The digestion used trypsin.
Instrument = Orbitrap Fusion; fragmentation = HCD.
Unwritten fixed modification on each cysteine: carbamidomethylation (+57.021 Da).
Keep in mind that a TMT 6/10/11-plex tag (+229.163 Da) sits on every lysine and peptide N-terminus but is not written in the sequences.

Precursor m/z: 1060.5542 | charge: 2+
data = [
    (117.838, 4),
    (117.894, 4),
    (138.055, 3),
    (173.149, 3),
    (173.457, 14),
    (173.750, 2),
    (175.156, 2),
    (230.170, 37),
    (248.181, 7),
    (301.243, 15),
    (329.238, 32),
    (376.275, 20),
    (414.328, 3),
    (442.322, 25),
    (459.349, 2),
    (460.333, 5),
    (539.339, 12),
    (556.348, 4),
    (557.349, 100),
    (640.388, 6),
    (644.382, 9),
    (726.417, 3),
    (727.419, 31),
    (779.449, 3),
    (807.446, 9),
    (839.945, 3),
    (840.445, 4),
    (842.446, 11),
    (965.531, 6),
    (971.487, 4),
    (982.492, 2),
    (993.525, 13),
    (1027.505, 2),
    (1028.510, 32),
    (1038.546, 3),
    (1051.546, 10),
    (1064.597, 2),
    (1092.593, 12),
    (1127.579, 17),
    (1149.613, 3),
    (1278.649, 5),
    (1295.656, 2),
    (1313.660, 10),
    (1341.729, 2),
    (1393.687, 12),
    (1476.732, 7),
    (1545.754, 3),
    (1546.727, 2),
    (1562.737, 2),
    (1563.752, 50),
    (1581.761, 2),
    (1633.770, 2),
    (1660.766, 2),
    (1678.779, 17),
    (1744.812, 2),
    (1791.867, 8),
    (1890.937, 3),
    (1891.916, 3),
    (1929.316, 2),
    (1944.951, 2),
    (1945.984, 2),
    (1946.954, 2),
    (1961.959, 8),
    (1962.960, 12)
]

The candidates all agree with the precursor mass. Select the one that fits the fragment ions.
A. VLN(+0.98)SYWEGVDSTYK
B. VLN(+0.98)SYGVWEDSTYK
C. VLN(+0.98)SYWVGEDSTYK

VLN(+0.98)SYWVGEDSTYK, option C.

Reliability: almost certain
Assigned peaks: 376.275: y1, 539.339: y2, 640.388: y3, 727.419: y4, 842.446: y5, 971.487: y6, 1028.510: y7, 1127.579: y8, 1313.660: y9, 1476.732: y10, 1563.752: y11, 1678.779: y12, 1791.867: y13, 329.238: b1, 442.322: b2, 557.349: b3, 644.382: b4, 807.446: b5, 993.525: b6, 1092.593: b7, 1149.613: b8, 1278.649: b9, 1393.687: b10, 1581.761: b12, 1744.812: b13, 1295.656: y9-H2O, 1545.754: y11-H2O, 1546.727: y11-NH3, 1660.766: y12-H2O, 301.243: a1, 414.328: a2, 779.449: a5, 965.531: a6, 1064.597: a7, 1051.546: precursor-H2O^2+, 230.170: whole tag